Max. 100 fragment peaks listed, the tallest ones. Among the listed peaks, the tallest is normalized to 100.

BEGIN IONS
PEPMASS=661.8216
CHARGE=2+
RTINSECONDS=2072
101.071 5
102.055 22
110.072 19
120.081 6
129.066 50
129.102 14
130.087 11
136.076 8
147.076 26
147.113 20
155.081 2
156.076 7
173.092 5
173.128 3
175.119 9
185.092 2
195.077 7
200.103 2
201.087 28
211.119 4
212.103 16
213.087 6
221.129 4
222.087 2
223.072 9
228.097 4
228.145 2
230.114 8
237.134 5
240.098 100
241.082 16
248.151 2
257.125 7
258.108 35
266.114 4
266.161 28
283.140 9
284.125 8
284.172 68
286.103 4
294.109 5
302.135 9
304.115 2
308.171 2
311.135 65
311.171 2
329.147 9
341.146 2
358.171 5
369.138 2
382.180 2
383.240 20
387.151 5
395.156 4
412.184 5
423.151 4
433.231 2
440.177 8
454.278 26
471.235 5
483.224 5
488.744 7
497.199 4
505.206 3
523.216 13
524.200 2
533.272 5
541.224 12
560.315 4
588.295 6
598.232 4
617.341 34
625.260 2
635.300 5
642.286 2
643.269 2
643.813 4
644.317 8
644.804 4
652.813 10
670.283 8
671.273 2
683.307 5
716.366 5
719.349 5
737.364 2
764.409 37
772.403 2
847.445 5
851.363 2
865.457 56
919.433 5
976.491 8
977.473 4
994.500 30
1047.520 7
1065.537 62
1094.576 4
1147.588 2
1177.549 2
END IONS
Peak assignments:
147.113  y1 +K
284.172  y2 +H
383.240  y3 +V
454.278  y4 +A
617.341  y5 +Y
764.409  y6 +F
865.457  y7 +T
433.231  y7(2+)
994.500  y8 +E
1065.537  y9 +A
533.272  y9(2+)
258.108  b2 +EQ
329.147  b3 +A
129.102  y1-H2O
130.087  y1-NH3
266.161  y2-H2O
847.445  y7-H2O
976.491  y8-H2O
977.473  y8-NH3
488.744  y8-H2O(2+)
1047.520  y9-H2O
588.295  y10-H2O(2+)
240.098  b2-H2O
241.082  b2-NH3
311.135  b3-H2O
440.177  b4-H2O
541.224  b5-H2O
851.363  b7-H2O
102.055  a1
230.114  a2
652.813  precursor-H2O(2+)
173.092  internal AE-CO
200.103  internal QA
201.087  internal AE
237.134  internal VH
284.125  internal AET-H2O
302.135  internal AET
308.171  internal AVH
412.184  internal TFY
471.235  internal YAVH
483.224  internal TFYA
101.071  imm(Q)
110.072  imm(H)
120.081  imm(F)
136.076  imm(Y)
Candidate: EQAETFYAVHK (confident)
Modifications: none
Elemental formula: C60H87N15O19
Precursor mass error: -1.2 ppm
Explained intensity: 73%
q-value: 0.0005
Source protein: Nucleoside diphosphate kinase (ndk, A0A9W6GUA8)
Precursor neutral mass: 1321.629 Da

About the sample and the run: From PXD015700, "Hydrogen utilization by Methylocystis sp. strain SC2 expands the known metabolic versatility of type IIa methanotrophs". Species of origin: Methylocystis hydrogenophila. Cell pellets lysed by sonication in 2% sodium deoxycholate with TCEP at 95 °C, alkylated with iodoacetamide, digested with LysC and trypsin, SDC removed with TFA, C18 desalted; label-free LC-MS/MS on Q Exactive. The sample: strain: SC2; material: cells. Peptides were generated by digestion with trypsin. Source instrument: Q Exactive.